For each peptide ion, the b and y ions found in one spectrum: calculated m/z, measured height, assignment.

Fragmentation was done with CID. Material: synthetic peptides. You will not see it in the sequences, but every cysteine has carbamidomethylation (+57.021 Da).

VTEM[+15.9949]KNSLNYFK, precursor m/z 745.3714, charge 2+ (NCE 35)
m/z: 885.446; Int: 100 y7
m/z: 695.837; Int: 75 y11++
m/z: 580.792; Int: 64 y9++
m/z: 571.287; Int: 41 y4
m/z: 457.245; Int: 38 y3
m/z: 1013.541; Int: 36 y8
m/z: 771.404; Int: 32 y6
m/z: 294.181; Int: 32 y2
m/z: 645.313; Int: 30 y10++
m/z: 684.372; Int: 23 y5
m/z: 919.455; Int: 21 b8
m/z: 1196.562; Int: 20 b10
m/z: 1160.577; Int: 19 y9
m/z: 1343.630; Int: 18 b11
m/z: 719.339; Int: 17 b6
m/z: 1033.498; Int: 16 b9
m/z: 605.296; Int: 14 b5
m/z: 477.201; Int: 13 b4
m/z: 672.319; Int: 11 b11++
m/z: 1289.620; Int: 10 y10
m/z: 806.371; Int: 8 b7
m/z: 330.166; Int: 6 b3
m/z: 460.231; Int: 3 b8++
m/z: 360.173; Int: 2 b6++
m/z: 443.227; Int: 2 y7++
m/z: 386.205; Int: 1 y6++
m/z: 1390.667; Int: 1 y11

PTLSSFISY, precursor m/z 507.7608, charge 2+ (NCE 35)
m/z: 746.408; Int: 100 b7
m/z: 269.113; Int: 79 y2
m/z: 833.440; Int: 61 b8
m/z: 633.324; Int: 41 b6
m/z: 182.081; Int: 39 y1
m/z: 382.197; Int: 34 y3
m/z: 486.256; Int: 27 b5
m/z: 529.266; Int: 14 y4
m/z: 399.224; Int: 5 b4
m/z: 616.298; Int: 4 y5
m/z: 816.414; Int: 4 y7
m/z: 703.330; Int: 3 y6
m/z: 312.192; Int: 2 b3
m/z: 199.108; Int: 1 b2

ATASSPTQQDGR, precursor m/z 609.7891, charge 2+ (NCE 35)
m/z: 801.385; Int: 100 y7
m/z: 523.747; Int: 44 y10++
m/z: 888.417; Int: 37 y8
m/z: 975.449; Int: 26 y9
m/z: 574.271; Int: 23 y11++
m/z: 444.712; Int: 18 y8++
m/z: 475.226; Int: 18 y4
m/z: 401.196; Int: 18 y7++
m/z: 603.284; Int: 17 y5
m/z: 488.228; Int: 16 y9++
m/z: 347.167; Int: 15 y3
m/z: 232.140; Int: 13 y2
m/z: 987.438; Int: 11 b10
m/z: 418.193; Int: 11 b5
m/z: 744.352; Int: 9 b8
m/z: 515.246; Int: 9 b6
m/z: 331.161; Int: 9 b4
m/z: 1046.486; Int: 8 y10
m/z: 1044.459; Int: 8 b11
m/z: 244.129; Int: 6 b3
m/z: 704.332; Int: 6 y6
m/z: 872.411; Int: 5 b9
m/z: 352.670; Int: 4 y6++
m/z: 175.119; Int: 4 y1
m/z: 173.092; Int: 2 b2
m/z: 616.294; Int: 1 b7

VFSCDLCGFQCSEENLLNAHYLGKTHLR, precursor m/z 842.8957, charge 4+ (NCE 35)
m/z: 883.088; Int: 100 y22+++
m/z: 998.024; Int: 54 y17++
m/z: 1078.039; Int: 53 y18++
m/z: 829.745; Int: 49 y21+++
m/z: 711.902; Int: 43 y12++
m/z: 825.465; Int: 42 y14++
m/z: 889.987; Int: 38 y15++
m/z: 761.715; Int: 31 y19+++
m/z: 959.125; Int: 30 y24+++
m/z: 1012.469; Int: 29 y25+++
m/z: 954.508; Int: 24 y16++
m/z: 824.510; Int: 23 y7
m/z: 719.029; Int: 22 y18+++
m/z: 1142.069; Int: 19 y19++
m/z: 768.444; Int: 17 y13++
m/z: 722.318; Int: 17 b6
m/z: 810.738; Int: 16 y20+++
m/z: 882.348; Int: 14 b7
m/z: 655.360; Int: 13 y11++
m/z: 1086.438; Int: 11 b9
m/z: 1090.502; Int: 10 y27+++
m/z: 939.370; Int: 9 b8
m/z: 1214.497; Int: 9 b10
m/z: 609.234; Int: 7 b5
m/z: 1215.603; Int: 6 y20++
m/z: 598.338; Int: 6 y10++
m/z: 494.207; Int: 6 b4
m/z: 494.290; Int: 6 y8++
m/z: 665.685; Int: 6 y17+++
m/z: 1065.488; Int: 5 b27+++
m/z: 636.674; Int: 5 y16+++
m/z: 1324.129; Int: 4 y22++
m/z: 562.820; Int: 4 y9++
m/z: 987.573; Int: 4 y8
m/z: 711.426; Int: 3 y6
m/z: 1374.528; Int: 3 b11
m/z: 1244.114; Int: 3 y21++
m/z: 526.310; Int: 3 y4
m/z: 982.107; Int: 3 b25+++
m/z: 550.646; Int: 3 y14+++
m/z: 334.176; Int: 2 b3
m/z: 1195.669; Int: 2 y10
m/z: 247.144; Int: 2 b2
m/z: 593.660; Int: 2 y15+++
m/z: 1124.632; Int: 2 y9
m/z: 1027.793; Int: 2 b26+++
m/z: 512.632; Int: 2 y13+++
m/z: 474.937; Int: 2 y12+++
m/z: 425.262; Int: 2 y3
m/z: 399.228; Int: 1 y10+++
m/z: 288.203; Int: 1 y2
m/z: 1329.575; Int: 1 b22++
m/z: 437.242; Int: 1 y11+++
m/z: 1590.602; Int: 1 b13
m/z: 356.217; Int: 1 y6++
m/z: 327.706; Int: 1 y5++
m/z: 1309.712; Int: 1 y11
m/z: 263.658; Int: 1 y4++
m/z: 237.814; Int: 1 y6+++
m/z: 1422.133; Int: 1 b24++
m/z: 1561.716; Int: 1 y26++
m/z: 1719.645; Int: 1 b14